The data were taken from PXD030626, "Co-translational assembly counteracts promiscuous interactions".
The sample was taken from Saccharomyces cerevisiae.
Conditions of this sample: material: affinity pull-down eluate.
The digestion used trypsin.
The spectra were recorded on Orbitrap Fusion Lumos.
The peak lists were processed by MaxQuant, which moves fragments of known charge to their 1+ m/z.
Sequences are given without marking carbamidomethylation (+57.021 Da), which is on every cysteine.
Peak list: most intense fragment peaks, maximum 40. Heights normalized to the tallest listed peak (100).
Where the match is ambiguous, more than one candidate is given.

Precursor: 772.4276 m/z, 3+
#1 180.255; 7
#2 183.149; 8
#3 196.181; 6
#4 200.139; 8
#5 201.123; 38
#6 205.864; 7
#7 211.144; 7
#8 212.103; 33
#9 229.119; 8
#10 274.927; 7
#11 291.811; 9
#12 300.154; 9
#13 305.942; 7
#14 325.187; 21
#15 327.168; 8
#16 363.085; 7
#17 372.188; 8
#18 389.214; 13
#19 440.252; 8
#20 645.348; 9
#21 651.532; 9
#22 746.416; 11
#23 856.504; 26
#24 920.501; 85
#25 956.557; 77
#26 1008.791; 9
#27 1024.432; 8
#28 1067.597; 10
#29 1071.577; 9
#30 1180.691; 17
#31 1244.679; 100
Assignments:
  389.214 y3 +NQK
  746.416 y6 +MLI
  956.557 y8 +PL
  229.119 b2 +VE
  645.348 b6
  372.188 y3-NH3
  1067.597 y9-NH3
  201.123 a2
  327.168 PATG internal
  440.252 PATGL internal
Best hit: VETTTLPATGLFQPLMLINQK
Match probability: 0.90
Mods: none; Formula: C105H175N25O31S; Calculated mass: 2314.2607 Da; Explained intensity: 32%; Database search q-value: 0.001; Species: Saccharomyces cerevisiae; Measured neutral mass: 2314.261 Da; Residues whose order the peaks leave open: V1-E2, T3-L6, P7-Q13, P14-L15, M16-I18, N19-K21